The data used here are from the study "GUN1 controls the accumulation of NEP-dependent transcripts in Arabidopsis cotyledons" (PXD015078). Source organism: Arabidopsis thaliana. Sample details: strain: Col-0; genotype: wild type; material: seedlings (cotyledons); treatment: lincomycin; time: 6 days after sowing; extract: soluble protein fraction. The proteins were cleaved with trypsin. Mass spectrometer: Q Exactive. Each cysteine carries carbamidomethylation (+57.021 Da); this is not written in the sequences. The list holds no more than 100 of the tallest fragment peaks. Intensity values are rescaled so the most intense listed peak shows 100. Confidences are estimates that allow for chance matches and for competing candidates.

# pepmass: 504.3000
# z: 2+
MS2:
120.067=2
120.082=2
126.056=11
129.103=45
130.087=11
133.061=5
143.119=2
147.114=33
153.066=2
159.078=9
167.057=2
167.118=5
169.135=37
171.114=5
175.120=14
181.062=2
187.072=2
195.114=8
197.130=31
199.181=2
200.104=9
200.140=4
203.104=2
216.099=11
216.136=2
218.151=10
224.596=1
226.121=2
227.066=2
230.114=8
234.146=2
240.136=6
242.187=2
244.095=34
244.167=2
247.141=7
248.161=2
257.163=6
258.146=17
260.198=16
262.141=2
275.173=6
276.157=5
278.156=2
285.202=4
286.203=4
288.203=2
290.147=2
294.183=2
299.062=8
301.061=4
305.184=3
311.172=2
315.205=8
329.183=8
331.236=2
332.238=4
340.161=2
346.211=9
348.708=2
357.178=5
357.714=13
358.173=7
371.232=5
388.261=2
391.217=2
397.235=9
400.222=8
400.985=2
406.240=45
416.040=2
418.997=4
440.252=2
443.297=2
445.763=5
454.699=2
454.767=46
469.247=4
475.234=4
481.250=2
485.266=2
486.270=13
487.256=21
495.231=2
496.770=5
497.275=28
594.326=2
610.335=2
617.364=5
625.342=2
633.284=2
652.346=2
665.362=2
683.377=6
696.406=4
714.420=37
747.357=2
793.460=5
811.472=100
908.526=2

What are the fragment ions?
y8 at 811.472; y9(2+) at 454.767; y8(2+) at 406.240; y1-H2O at 129.103; a2 at 169.135; y7 at 714.420; y1 at 147.114; b2 at 197.130; PPSSK internal at 497.275; y7(2+) at 357.714; y1-NH3 at 130.087; y2 at 218.151; y8-H2O(2+) at 397.235; y3 at 315.205; PSSK internal at 400.222; PP internal at 195.114; y8-H2O at 793.460; y9-H2O(2+) at 445.763; y6 at 617.364; PP-CO internal at 167.118; y2-H2O at 200.140; y7-H2O at 696.406; b3 at 294.183; SK internal at 216.136; y9 at 908.526; y7-H2O(2+) at 348.708; PPPSSK internal at 594.326; y4 at 443.297

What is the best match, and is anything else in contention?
{"VPPPSSKPAK": "very high"}

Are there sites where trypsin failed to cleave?
It has none.

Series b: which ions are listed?
b2 and b3.